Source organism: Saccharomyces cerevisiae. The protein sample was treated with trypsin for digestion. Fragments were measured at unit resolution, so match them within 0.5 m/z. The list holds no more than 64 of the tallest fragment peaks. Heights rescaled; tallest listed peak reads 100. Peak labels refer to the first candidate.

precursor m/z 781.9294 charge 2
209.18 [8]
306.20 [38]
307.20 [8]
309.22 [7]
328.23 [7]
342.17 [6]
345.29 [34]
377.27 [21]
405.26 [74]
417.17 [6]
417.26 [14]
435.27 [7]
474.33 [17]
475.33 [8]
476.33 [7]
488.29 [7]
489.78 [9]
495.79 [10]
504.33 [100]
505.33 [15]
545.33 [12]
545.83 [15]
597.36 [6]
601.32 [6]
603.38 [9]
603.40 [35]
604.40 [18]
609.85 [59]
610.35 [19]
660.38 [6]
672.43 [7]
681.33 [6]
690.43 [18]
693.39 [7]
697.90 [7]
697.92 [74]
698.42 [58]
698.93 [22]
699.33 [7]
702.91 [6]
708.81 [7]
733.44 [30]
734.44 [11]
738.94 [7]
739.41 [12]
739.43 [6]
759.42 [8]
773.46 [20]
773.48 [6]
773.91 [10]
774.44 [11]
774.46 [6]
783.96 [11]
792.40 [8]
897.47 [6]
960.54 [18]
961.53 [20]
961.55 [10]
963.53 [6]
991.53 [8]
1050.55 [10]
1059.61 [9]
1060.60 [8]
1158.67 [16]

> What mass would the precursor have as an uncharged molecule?
Multiplying (m/z − 1.00728) by 2 gives a neutral mass of 1561.844 Da.

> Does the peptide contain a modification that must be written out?
No modification to report.

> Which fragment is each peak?
y3: 345.29
y4: 474.33
y7: 759.42
y9: 960.54
y10: 1059.61
y11: 1158.67
y13(2+): 697.92
y14(2+): 733.44
b3: 306.20
b4: 405.26
b5: 504.33
b6: 603.40
b7: 690.43
b10(2+): 495.79
b11(2+): 545.33
b12(2+): 609.85
y3-NH3: 328.23
b7-H2O: 672.43
a4: 377.27
b5+i: 505.33
b6+i: 604.40
y10+i: 1060.60

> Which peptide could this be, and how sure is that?
- PAHVVVSNGEVEVVK	99%

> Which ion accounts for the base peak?
m/z 504.33 represents b5, namely the first 5 residues (PAHVV), charge 1+.

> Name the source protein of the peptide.
DnaJ-related protein SCJ1 (SCJ1, P25303), residues 326 to 340.

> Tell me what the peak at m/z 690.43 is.
The m/z 690.43 peak is b7, meaning the first 7 residues (PAHVVVS), charge 1+.

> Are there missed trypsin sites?
No missed cleavages.